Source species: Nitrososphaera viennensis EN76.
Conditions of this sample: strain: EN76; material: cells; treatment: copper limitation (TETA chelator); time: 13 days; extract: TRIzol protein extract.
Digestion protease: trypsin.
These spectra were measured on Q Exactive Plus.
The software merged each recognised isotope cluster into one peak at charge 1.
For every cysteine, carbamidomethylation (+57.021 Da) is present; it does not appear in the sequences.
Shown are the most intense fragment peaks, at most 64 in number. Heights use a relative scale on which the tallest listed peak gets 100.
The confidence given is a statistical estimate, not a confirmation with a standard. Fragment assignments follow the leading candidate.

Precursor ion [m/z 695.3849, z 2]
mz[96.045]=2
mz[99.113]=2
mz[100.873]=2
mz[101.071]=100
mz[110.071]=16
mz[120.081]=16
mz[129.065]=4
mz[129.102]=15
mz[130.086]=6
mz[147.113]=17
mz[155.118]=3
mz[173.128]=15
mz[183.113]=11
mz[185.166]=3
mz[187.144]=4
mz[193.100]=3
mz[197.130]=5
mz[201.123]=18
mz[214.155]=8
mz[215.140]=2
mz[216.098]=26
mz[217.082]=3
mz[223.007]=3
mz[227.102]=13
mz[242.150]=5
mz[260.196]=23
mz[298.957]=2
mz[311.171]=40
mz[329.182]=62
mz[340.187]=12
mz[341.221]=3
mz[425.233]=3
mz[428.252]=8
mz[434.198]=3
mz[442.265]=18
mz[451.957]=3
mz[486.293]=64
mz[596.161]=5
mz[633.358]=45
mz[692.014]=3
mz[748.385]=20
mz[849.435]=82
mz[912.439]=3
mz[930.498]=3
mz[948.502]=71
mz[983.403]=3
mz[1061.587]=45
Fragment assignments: y1 +K (147.113), y2 +I (260.196), y4 +PE (486.293), y5 +F (633.358), y6 +D (748.385), y7 +T (849.435), y8 +V (948.502), y9 +L (1061.587), b2 +LS (201.123), b3 +Q (329.182), b4 +L (442.265), y1-H2O (129.102), y1-NH3 (130.086), y8-H2O (930.498), b2-H2O (183.113), b3-H2O (311.171), a2 (173.128), internal QL-CO (214.155), internal SQ (216.098), internal TD (217.082), internal PE (227.102), internal QL (242.150), internal PEI (340.187), internal SQLV (428.252), imm. Q (101.071), imm. F (120.081)
Ranked matches:
1. LSQLVTDFPEIK (confident, 99%)
Chemical formula: C64H104N14O20
Mass error: +0.1 ppm
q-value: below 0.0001
Precursor neutral mass: 1388.755 Da
Order taken from the database: L1-S2, P9-E10